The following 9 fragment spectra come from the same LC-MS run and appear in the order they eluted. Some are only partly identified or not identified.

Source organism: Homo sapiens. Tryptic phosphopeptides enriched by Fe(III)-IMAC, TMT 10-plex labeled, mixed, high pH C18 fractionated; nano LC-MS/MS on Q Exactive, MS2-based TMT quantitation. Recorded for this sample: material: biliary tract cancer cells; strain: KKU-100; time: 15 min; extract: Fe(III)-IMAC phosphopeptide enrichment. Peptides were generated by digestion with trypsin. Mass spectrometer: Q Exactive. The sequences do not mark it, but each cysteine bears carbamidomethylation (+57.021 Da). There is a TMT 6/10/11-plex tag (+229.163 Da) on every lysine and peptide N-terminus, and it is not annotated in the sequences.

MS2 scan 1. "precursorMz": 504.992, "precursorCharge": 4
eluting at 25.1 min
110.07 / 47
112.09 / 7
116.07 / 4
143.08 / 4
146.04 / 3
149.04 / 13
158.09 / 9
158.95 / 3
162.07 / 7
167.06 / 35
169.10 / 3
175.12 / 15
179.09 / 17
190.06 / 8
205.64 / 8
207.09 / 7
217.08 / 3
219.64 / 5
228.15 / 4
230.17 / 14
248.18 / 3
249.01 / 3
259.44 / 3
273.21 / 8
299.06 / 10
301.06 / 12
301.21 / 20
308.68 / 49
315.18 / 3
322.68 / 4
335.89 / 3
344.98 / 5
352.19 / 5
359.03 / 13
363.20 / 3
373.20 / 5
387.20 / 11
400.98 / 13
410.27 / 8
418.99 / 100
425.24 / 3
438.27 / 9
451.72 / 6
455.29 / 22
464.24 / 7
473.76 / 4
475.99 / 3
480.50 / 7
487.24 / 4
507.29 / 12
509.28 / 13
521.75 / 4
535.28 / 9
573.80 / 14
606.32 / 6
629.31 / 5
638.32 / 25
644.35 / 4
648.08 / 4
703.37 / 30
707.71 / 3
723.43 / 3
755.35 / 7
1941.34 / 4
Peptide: AHS(ph)HEEASRPAATSTR (99%)
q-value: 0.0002
Protein match: Signal-induced proliferation-associated protein 1 (SIPA1, Q96FS4)
Fragment ions:
immonium H 110.07
immonium R-NH3 112.09
internal-AA 143.08
y1-NH3 158.09
internal-PA 169.10
y1 175.12
b2++ 219.64
intact tag 230.17
a1 273.21
b1 301.21
internal-ASR 315.18
b4-H3PO4++ 322.68
y7++ 352.19
y3 363.20
b5-H3PO4++ 387.20
a2 410.27
b2 438.27
b6-H3PO4++ 451.72
y4 464.24
y9++ 473.76
parent-H3PO4++++ 480.50
b7-H3PO4++ 487.24
b3-H3PO4 507.29
y10++ 509.28
y5 535.28
y11++ 573.80
y6 606.32
y12-H2O++ 629.31
y12++ 638.32
b4-H3PO4 644.35
y7 703.37

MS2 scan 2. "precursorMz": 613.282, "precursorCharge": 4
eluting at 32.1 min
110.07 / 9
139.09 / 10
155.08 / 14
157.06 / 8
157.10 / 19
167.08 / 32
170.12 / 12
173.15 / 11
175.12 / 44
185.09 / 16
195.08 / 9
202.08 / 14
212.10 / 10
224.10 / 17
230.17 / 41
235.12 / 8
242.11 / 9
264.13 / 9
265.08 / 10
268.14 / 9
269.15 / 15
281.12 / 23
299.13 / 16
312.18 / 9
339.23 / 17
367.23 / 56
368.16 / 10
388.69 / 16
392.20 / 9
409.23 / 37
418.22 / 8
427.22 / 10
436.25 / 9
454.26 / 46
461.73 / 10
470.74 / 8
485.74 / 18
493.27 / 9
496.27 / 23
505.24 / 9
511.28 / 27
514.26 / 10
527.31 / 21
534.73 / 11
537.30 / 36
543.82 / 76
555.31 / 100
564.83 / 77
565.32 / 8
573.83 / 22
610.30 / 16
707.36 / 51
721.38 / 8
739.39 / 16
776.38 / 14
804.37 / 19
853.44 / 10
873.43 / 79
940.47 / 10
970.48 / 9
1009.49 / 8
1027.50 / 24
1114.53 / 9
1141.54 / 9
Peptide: HSTPSNSSNPSGPPS(ph)PNSPHR (99%)
Protein match: Serine/threonine-protein kinase MRCK beta (CDC42BPB, Q9Y5S2)
Fragment ions:
immonium H 110.07
internal-GP 155.08
internal-PS-CO 157.10
internal-PS-H2O 167.08
y1 175.12
internal-PS 185.09
internal-SN 202.08
internal-NP 212.10
internal-PSG-H2O 224.10
intact tag 230.17
internal-PH 235.12
internal-PSG 242.11
b3-H2O++ 269.15
internal-PSN-H2O 281.12
internal-PSN 299.13
y2 312.18
a1 339.23
b1 367.23
y7-H3PO4++ 388.69
y3-NH3 392.20
y3 409.23
b6-H2O++ 418.22
b6++ 427.22
b2-H2O 436.25
b2 454.26
b7-H2O++ 461.73
b7++ 470.74
y9-H3PO4++ 485.74
y4 496.27
b8-H2O++ 505.24
b8++ 514.26
a3 527.31
y9++ 534.73
b3-H2O 537.30
b3 555.31
y5 610.30
y6 707.36
b5-H2O 721.38
b5 739.39
y7-H3PO4 776.38
b6 853.44
y8-H3PO4 873.43
b7 940.47
y9-H3PO4 970.48
b8-H2O 1009.49
b8 1027.50
y11-H3PO4 1114.53
b9 1141.54

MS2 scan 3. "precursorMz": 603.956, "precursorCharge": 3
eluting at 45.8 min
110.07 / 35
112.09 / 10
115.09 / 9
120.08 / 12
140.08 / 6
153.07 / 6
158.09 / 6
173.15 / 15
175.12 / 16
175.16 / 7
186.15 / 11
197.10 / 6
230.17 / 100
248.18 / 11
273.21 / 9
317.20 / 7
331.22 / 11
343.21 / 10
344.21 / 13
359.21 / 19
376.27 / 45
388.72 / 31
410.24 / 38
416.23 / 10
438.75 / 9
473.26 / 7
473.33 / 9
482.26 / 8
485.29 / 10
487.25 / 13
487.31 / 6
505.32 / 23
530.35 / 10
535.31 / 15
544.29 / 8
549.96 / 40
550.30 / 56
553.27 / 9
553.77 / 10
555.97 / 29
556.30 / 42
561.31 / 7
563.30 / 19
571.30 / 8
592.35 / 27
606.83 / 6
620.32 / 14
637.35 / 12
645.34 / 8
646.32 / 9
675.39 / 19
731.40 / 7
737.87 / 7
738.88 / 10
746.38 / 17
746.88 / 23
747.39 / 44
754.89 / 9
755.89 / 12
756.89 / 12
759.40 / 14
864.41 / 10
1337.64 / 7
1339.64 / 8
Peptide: EGFGRQS(ph)M(ox)SEK (99%)
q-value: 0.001
Protein match: Partitioning defective 3 homolog (PARD3, Q8TEW0)
Fragment ions:
immonium R-NH3 112.09
immonium F 120.08
intact tag 230.17
a1 331.22
b1 359.21
y1 376.27
b5++ 388.72
b2 416.23
b7-H3PO4++ 487.25
y2-H2O 487.31
y2 505.32
a3 535.31
b3 563.30
parent-H3PO4+++ 571.30
y3 592.35
b4 620.32
y4-CH4SO 675.39
b5-NH3 759.40

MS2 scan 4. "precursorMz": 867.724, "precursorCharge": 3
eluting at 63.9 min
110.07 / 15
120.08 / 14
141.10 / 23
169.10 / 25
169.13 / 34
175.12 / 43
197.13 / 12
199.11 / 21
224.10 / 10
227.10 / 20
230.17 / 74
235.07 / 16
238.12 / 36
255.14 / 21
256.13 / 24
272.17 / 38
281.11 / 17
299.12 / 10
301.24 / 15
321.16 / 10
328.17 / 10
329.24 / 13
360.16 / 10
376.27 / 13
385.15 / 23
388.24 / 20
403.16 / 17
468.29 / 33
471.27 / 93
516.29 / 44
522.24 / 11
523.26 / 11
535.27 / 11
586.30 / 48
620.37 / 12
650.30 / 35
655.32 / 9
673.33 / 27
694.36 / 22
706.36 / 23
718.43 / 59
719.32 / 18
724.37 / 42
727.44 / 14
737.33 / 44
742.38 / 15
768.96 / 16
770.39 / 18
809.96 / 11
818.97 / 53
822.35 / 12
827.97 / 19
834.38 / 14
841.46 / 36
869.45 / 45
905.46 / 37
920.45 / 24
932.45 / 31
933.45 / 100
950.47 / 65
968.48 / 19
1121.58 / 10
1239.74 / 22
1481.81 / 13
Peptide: SAM(ox)DSPVPASM(ox)FAPEPSS(ph)PGAAR (70%); alternatively SAM(ox)DSPVPASM(ox)FAPEPS(ph)SPGAAR (15%)
Too few site-determining ions to place the modification firmly.
Protein match: GTP-binding protein 1 (GTPBP1, O00178)
Fragment ions, assuming the first:
immonium F 120.08
y1 175.12
intact tag 230.17
internal-PAS-H2O 238.12
internal-PAS 256.13
b2 388.24
y8-NH3++ 403.16
y5 471.27
b3 535.27
b4-CH4SO 586.30
b4 650.30
b5-CH4SO 673.33
b5-H2O 719.32
y8-H3PO4 724.37
b5 737.33
b6-CH4SO 770.39
y8 822.35
b6 834.38
b7-CH4SO 869.45
a7 905.46
b7 933.45
y10-H3PO4 950.47

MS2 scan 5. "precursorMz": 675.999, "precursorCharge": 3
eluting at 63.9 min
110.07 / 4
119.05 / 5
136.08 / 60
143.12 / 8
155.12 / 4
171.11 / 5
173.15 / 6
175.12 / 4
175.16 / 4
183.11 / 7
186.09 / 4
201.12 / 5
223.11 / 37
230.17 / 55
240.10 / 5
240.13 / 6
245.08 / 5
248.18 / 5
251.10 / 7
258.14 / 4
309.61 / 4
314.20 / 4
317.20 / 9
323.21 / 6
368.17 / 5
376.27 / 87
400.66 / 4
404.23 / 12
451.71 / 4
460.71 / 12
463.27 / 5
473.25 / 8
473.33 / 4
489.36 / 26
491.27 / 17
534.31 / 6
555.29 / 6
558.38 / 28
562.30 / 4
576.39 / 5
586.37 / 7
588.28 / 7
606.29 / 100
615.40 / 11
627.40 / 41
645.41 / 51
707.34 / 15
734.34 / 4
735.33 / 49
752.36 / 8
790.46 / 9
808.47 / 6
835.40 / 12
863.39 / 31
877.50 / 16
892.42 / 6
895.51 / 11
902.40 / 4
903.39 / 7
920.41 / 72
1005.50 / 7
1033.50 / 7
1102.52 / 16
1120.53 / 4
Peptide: SSSDEQGLSYS(ph)SLK (55%); alternatively SSSDEQGLSYSS(ph)LK (40%)
Too few site-determining ions to place the modification firmly.
Protein match: Interleukin-1 receptor accessory protein (IL1RAP, Q9NPH3)
Fragment ions, assuming the first:
immonium Y 136.08
internal-GL-CO 143.12
internal-GL 171.11
internal-LS-H2O 183.11
internal-QG 186.09
internal-LS 201.12
internal-SY-CO 223.11
intact tag 230.17
internal-GLS-H2O 240.13
internal-DE 245.08
internal-SY 251.10
internal-GLS 258.14
b1 317.20
y4-H3PO4++ 323.21
y1 376.27
b2 404.23
a3 463.27
b3-H2O 473.25
y2 489.36
b3 491.27
y3-H2O 558.38
y3 576.39
b4-H2O 588.28
b4 606.29
y4-H3PO4 645.41
a5 707.34
b5 735.33
y5-H3PO4 808.47
a6 835.40
b6 863.39
a7 892.42
y6-H3PO4 895.51
b7-H2O 902.40
b7-NH3 903.39
b7 920.41
a8 1005.50
b8 1033.50
b9-H2O 1102.52
b9 1120.53

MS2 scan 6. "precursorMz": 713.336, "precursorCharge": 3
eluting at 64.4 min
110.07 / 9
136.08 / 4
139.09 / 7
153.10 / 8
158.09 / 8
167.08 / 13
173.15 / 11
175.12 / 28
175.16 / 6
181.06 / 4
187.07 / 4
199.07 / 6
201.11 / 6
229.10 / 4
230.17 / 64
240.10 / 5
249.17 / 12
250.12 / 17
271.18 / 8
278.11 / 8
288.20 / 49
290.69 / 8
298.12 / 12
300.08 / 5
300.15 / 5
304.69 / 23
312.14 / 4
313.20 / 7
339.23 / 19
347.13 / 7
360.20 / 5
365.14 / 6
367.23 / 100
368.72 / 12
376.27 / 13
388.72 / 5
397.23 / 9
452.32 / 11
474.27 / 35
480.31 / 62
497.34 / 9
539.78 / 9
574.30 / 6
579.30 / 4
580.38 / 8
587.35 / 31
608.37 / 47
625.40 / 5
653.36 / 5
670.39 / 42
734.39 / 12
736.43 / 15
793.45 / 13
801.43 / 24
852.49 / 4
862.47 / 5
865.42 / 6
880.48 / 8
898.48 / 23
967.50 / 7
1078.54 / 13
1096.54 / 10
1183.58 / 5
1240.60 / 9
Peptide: HLQQGSES(ph)PMM(ox)IGELR (85%); alternatively HLQQGSES(ph)PM(ox)MIGELR (15%)
Too few site-determining ions to place the modification firmly.
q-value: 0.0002
Protein match: Ubiquitin carboxyl-terminal hydrolase 24 (USP24, Q9UPU5)
Fragment ions, assuming the first:
immonium H 110.07
y1-NH3 158.09
y1 175.12
internal-GE 187.07
internal-PM-CO 201.11
internal-PM 229.10
intact tag 230.17
y2-NH3 271.18
y2 288.20
internal-IGE 300.15
b3++ 304.69
a1 339.23
b4-NH3++ 360.20
b1 367.23
b4++ 368.72
b5-NH3++ 388.72
b5++ 397.23
a2 452.32
y4 474.27
b2 480.31
b8-H3PO4++ 539.78
a3 580.38
y5 587.35
b3 608.37
y6-CH4SO 670.39
y6 734.39
b4 736.43
b5 793.45
y7-CH4SO 801.43
a6 852.49
b6-H2O 862.47
y7 865.42
b6 880.48
y8-CH4SO 898.48
b8-H3PO4 1078.54

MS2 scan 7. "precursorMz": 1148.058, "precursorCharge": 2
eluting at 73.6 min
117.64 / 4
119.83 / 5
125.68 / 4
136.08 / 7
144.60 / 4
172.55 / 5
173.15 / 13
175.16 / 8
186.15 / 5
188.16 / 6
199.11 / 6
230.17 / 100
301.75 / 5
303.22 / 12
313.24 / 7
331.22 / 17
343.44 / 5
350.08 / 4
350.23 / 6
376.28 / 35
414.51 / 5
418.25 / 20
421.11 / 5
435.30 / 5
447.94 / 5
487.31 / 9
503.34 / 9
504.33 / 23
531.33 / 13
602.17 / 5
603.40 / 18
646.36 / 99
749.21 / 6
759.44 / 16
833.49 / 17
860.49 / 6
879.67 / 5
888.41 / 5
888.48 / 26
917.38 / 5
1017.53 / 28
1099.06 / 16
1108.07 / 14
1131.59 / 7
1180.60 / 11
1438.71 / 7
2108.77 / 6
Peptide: TSLDIEEYS(ph)DTEVQK (85%); alternatively TSLDIEEY(ph)SDTEVQK (10%)
Too few site-determining ions to place the modification firmly.
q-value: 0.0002
Protein match: Thiopurine S-methyltransferase (TPMT, P51580)
Fragment ions, assuming the first:
immonium Y 136.08
intact tag 230.17
a1 303.22
b1 331.22
y1 376.28
b2 418.25
y2-NH3 487.31
a3 503.34
y2 504.33
b3 531.33
y3 603.40
b4 646.36
b5 759.44
y5 833.49
a6 860.49
b6 888.48
b7 1017.53
parent-H3PO4++ 1099.06
b8 1180.60

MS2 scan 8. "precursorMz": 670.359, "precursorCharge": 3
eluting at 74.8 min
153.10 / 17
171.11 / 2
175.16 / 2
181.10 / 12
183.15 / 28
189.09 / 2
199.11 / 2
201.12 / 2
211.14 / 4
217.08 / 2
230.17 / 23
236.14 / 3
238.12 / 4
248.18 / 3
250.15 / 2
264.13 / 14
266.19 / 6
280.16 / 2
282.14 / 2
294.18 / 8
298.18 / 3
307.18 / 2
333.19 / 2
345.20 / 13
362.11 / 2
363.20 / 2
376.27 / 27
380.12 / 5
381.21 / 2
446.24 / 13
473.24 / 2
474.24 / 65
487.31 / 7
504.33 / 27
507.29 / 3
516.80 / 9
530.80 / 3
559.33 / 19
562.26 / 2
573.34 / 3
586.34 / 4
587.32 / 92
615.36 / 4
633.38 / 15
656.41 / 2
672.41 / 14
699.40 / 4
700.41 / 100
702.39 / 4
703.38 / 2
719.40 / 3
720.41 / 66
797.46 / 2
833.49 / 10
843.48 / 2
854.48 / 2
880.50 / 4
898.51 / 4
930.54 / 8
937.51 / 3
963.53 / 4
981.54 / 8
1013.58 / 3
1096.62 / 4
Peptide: DEILPTT(ph)PISEQK (99%)
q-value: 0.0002
Protein match: Small ribosomal subunit protein uS3 (RPS3, P23396)
Fragment ions:
internal-PT-CO 171.11
internal-PT-H2O 181.10
internal-LP-CO 183.15
internal-SE-CO 189.09
internal-PT 199.11
internal-IS 201.12
internal-LP 211.14
internal-SE 217.08
intact tag 230.17
internal-PIS-H2O 280.16
internal-PIS 298.18
b1 345.20
internal-PTT(ph)-H2O 362.11
y1 376.27
internal-PTT(ph) 380.12
a2 446.24
b2 474.24
y2-NH3 487.31
y2 504.33
y7-H3PO4++ 507.29
a3 559.33
b3 587.32
y3-H2O 615.36
y3 633.38
a4 672.41
b4 700.41
y4-H2O 702.39
y4-NH3 703.38
y4 720.41
b5 797.46
y5 833.49
b6-H2O 880.50
b6 898.51
y6 930.54
b7-H3PO4 981.54
y7-H3PO4 1013.58

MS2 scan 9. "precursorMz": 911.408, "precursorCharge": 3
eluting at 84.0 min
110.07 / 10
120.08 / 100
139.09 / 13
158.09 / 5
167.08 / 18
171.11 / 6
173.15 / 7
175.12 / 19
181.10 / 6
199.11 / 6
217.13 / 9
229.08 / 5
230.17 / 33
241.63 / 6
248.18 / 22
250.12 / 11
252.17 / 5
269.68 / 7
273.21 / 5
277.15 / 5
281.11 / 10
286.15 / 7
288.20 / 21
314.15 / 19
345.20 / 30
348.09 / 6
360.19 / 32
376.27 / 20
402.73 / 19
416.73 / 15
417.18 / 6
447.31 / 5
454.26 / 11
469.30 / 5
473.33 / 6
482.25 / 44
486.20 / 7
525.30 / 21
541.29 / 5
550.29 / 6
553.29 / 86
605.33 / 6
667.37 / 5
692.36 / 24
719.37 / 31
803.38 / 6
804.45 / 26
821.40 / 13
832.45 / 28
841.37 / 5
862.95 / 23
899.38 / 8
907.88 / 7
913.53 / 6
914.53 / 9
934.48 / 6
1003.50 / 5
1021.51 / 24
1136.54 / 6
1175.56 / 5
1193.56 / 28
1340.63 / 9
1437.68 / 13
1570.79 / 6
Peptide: DHAPS(ph)IPTS(ph)PFGDSLESSTELR (90%); alternatively DHAPS(ph)IPT(ph)SPFGDSLESSTELR (10%)
Too few site-determining ions to place the modification firmly.
Protein match: Microtubule cross-linking factor 1 (MTCL1, Q9Y4B5)
Fragment ions, assuming the first:
immonium H 110.07
immonium F 120.08
y1-NH3 158.09
internal-PT-CO 171.11
y1 175.12
internal-PT-H2O 181.10
internal-PT 199.11
intact tag 230.17
b2++ 241.63
b3++ 277.15
y2 288.20
b1 345.20
b5-H3PO4++ 360.19
b6-H3PO4++ 416.73
internal-PFGD 417.18
a2 454.26
b2 482.25
a3 525.30
b3 553.29
y5 605.33
y6 692.36
b5-H3PO4 719.37
y7-H2O 803.38
y7 821.40
b6-H3PO4 832.45
y8 934.48
y9-H2O 1003.50
y9 1021.51
y10 1136.54
y11-H2O 1175.56
y11 1193.56
y12 1340.63
y13 1437.68